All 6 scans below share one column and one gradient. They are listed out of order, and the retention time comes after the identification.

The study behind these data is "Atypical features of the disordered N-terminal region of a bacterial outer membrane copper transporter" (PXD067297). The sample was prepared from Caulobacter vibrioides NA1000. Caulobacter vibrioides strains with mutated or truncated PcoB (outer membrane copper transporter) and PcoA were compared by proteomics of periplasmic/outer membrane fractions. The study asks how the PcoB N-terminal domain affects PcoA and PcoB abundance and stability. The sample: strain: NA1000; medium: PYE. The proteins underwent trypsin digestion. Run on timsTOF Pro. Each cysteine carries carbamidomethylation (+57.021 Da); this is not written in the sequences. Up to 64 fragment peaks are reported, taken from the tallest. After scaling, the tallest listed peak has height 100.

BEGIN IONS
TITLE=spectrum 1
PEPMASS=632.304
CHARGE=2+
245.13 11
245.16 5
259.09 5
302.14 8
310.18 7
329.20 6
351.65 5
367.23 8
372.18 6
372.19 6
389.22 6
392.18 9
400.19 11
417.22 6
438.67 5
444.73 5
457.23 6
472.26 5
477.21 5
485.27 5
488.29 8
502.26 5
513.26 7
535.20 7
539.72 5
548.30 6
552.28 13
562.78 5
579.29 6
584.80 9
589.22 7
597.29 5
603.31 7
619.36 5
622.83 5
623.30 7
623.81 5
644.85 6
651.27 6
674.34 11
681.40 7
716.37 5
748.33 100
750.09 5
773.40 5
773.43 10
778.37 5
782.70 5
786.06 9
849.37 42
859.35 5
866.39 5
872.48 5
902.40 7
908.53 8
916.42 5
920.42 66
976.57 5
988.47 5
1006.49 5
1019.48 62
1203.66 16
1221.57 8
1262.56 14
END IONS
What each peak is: y5 = 651.27 | y6 = 748.33 | y7 = 849.37 | y8 = 920.42 | y9 = 1019.48 | b2 = 245.13 | y8-H2O = 902.40 | precursor-H2O 2+ = 623.30
Candidates:
  LMVATPTMRDE - confident, 99%
Elution time: 28.7 minutes

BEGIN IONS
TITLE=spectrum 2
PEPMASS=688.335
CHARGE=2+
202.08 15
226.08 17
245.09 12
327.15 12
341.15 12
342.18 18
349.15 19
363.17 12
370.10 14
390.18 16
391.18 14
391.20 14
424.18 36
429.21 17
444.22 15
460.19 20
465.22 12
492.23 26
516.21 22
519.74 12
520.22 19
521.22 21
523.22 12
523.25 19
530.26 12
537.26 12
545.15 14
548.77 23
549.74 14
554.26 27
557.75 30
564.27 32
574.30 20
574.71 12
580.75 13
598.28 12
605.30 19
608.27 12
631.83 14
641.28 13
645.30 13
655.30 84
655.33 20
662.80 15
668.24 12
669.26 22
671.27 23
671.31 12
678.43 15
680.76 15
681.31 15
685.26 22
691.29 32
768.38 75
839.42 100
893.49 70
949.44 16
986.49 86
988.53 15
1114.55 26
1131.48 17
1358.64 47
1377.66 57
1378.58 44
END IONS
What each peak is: y3 = 391.20 | y4 = 554.26 | y5 = 655.30 | y6 = 768.38 | y7 = 839.42 | y8 = 986.49 | y9 = 1114.55 | b3 = 390.18 | b5 = 608.27 | y9-H2O 2+ = 548.77 | b4-NH3 = 520.22
Candidates:
  FNQFALTYDTR - confident, 99%
Elution time: 34.0 minutes

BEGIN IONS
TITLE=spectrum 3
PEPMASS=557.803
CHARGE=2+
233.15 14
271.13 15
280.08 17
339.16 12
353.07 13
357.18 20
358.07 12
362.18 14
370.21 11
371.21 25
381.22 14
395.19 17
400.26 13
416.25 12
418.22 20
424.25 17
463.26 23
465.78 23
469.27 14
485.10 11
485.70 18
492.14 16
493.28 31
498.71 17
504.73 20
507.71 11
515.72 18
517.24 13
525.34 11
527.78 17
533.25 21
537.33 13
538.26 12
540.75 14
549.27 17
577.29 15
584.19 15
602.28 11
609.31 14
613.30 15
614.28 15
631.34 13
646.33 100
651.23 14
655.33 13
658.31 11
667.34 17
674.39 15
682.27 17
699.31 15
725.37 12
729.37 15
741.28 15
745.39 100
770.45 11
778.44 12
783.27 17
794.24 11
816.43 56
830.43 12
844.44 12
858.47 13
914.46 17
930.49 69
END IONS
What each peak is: y3 = 418.22 | y4 = 533.25 | y5 = 646.33 | y6 = 745.39 | y7 = 816.43 | y8 = 930.49 | b4 = 370.21 | b5 = 469.27
Candidates:
  ALNAVLDGWR - confident, 99%
Elution time: 40.5 minutes

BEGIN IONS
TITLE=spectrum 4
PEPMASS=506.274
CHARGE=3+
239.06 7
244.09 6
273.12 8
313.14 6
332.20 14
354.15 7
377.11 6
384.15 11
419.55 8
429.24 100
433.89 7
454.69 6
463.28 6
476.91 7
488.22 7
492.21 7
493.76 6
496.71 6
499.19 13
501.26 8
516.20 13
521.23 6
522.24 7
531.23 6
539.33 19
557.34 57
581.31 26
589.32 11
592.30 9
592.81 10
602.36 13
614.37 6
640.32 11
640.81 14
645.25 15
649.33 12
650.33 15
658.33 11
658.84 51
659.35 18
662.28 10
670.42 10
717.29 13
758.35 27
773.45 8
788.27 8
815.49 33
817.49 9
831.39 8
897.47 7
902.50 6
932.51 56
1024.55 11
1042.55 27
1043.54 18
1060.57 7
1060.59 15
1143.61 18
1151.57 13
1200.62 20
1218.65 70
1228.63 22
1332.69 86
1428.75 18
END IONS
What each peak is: y3 = 332.20 | y4 = 429.24 | y5 = 557.34 | y6 = 670.42 | y7 = 817.49 | y8 = 932.51 | y9 = 1060.57 | y10 2+ = 581.31 | y11 = 1218.65 | y12 = 1332.69 | b12 2+ = 650.33 | y9-H2O = 1042.55 | y9-NH3 = 1043.54 | y10-H2O = 1143.61 | y11-H2O = 1200.62 | y12-NH3 2+ = 658.33 | y13-NH3 = 1428.75 | internal-QD = 244.09 | internal-NGT = 273.12 | internal-TQDF = 492.21
Candidates:
  ALNGTQDFIKPNAK - confident, 99%
Elution time: 24.7 minutes

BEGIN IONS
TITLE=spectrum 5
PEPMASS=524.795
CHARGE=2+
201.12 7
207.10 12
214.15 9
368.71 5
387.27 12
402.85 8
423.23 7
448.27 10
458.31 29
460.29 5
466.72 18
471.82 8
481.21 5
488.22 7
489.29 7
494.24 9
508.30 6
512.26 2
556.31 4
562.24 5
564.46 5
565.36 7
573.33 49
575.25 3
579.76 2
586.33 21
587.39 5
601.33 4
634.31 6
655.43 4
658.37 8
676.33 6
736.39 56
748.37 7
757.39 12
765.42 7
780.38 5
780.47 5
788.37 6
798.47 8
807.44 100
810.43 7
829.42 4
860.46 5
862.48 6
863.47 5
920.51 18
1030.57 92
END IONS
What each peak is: y3 = 387.27 | y4 = 458.31 | y5 = 573.33 | y6 = 736.39 | y7 = 807.44 | y8 = 920.51 | y5-NH3 = 556.31 | b7-H2O = 757.39
Candidates:
  QIAYDALVR - confident, 99%
Elution time: 30.4 minutes

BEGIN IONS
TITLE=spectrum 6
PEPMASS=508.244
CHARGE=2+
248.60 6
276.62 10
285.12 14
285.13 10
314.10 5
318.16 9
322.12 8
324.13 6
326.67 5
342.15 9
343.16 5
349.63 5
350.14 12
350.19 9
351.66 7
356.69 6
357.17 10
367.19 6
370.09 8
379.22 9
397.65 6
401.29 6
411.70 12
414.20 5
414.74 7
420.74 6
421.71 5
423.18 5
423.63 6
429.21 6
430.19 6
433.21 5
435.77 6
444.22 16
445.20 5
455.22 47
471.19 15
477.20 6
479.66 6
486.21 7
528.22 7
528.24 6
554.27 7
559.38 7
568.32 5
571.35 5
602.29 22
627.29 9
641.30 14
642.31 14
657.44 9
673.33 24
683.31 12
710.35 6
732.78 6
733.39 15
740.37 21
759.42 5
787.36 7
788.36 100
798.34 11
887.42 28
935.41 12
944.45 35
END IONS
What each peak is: y3 = 318.16 | y4 = 455.22 | y5 = 602.29 | y6 = 673.33 | y7 = 788.36 | y8 = 887.42 | y8 2+ = 444.22 | y9 = 944.45 | b4 = 343.16 | b5 = 414.20 | internal-VDAF = 433.21
Candidates:
  AGVDAFHGLE - confident, 99%
Elution time: 30.4 minutes